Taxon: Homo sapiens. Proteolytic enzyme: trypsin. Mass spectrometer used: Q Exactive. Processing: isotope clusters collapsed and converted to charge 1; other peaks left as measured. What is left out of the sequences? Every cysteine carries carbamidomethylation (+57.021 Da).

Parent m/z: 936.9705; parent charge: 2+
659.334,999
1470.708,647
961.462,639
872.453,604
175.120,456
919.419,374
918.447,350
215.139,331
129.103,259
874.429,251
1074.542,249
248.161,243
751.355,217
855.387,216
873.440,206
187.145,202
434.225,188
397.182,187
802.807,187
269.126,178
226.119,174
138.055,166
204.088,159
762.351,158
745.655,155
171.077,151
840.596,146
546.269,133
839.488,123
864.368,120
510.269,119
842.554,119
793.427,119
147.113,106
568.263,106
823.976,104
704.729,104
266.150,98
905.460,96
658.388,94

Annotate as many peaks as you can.
* 147.113 = y1
* 248.161 = y2
* 434.225 = y4
* 659.334 = y6
* 874.429 = y8
* 961.462 = y9
* 1074.542 = y10
* 1470.708 = y14
* 215.139 = b2
* 129.103 = y1-H2O
* 187.145 = a2
* 226.119 = int QP
* 269.126 = int PGN
* 397.182 = int PGNQ
* 510.269 = int PGNQI

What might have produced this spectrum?
LTSTPGNQISSQPQGETK
ID confidence: 0.99
Other possibilities: none close

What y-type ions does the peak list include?
y1, y2, y4, y6, y8, y9, y10 and y14.